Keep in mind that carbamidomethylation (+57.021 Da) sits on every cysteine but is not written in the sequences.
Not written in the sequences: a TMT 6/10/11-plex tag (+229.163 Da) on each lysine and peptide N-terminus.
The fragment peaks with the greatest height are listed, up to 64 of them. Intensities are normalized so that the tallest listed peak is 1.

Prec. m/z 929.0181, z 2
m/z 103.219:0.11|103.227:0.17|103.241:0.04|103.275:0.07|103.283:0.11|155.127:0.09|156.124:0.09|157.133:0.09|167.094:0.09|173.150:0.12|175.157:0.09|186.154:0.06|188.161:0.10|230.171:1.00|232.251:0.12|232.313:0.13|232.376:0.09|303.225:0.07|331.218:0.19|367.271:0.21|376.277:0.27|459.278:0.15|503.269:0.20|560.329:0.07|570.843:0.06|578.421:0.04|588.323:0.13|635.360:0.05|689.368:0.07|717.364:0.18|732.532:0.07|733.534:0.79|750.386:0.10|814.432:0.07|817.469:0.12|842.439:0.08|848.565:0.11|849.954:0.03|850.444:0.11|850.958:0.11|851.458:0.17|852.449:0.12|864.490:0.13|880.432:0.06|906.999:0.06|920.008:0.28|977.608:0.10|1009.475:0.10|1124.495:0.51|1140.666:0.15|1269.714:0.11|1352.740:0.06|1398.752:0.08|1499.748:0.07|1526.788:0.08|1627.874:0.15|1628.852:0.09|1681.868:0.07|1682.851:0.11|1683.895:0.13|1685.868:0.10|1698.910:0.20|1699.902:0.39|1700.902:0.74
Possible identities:
- TQEEYEDKK (high)
Monoisotopic mass: 1856.0136 Da
Precursor mass error: +4.3 ppm
Matched intensity: 46%
Bond coverage: 8 of 8
Protein's organism: Homo sapiens
Neutral mass: 1856.022 Da
Fragment assignments:
230.171	whole tag
303.225	a1
331.218	b1
376.277	y1
459.278	b2
560.329	a3
570.843	y5++
588.323	b3
635.360	y6++
689.368	a4
717.364	b4
733.534	y2
848.565	y3
880.432	b5
920.008	prec-H2O++
977.608	y4
1009.475	b6
1124.495	b7
1140.666	y5
1269.714	y6
1398.752	y7

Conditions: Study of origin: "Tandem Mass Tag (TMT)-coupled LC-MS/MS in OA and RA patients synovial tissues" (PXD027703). This sample is of Homo sapiens origin. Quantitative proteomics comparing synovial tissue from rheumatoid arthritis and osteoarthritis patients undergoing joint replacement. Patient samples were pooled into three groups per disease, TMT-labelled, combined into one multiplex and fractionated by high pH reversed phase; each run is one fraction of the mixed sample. The sample: run type: fraction series; material: synovial tissue; mixed groups: rheumatoid arthritis pools and osteoarthritis pools; extract: high pH reversed-phase peptide fraction. Digested with trypsin. Run on Q Exactive, fragmented with HCD.